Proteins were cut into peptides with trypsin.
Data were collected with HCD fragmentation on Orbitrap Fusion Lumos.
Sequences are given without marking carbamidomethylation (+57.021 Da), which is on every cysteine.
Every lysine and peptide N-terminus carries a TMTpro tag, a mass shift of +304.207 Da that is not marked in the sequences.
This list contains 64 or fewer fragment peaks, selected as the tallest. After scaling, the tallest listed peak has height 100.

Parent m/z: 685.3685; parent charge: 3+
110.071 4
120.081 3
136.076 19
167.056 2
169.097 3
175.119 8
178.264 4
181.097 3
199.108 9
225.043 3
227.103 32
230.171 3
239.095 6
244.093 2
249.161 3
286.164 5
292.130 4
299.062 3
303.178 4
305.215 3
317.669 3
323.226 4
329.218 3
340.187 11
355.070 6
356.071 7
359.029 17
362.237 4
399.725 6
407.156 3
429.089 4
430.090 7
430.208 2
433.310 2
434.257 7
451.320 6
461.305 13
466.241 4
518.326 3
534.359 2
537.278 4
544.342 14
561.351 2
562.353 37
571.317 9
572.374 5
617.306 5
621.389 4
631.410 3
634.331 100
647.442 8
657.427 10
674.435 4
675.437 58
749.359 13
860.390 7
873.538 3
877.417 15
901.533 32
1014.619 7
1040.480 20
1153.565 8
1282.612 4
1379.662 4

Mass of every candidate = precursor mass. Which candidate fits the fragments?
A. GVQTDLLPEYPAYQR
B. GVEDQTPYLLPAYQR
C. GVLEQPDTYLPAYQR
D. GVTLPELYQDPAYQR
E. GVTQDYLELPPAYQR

D fits best.

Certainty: very high
Fragment matches: 634.331 = y5; 675.437 = b4; 562.353 = b3; 901.533 = b6; 227.103 = int(PE); 1040.480 = y8; 136.076 = immonium Y; 877.417 = y7; 544.342 = b3-H2O; 749.359 = y6; 461.305 = b2; 340.187 = int(LPE); 657.427 = b4-H2O; 199.108 = int(PE-CO); 647.442 = a4; 1153.565 = y9; 175.119 = y1; 1014.619 = b7; 860.390 = y7-NH3; 617.306 = y5-NH3; 466.241 = y3; 292.130 = int(YQ); 362.237 = b1; 303.178 = y2; 1379.662 = y11; 537.278 = y4; 1282.612 = y10; 873.538 = a6; 317.669 = y5 2+; 169.097 = int(PA); 407.156 = int(YQD); 305.215 = whole tag; 534.359 = a3; 430.208 = y7-H2O 2+; 244.093 = int(QD); 433.310 = a2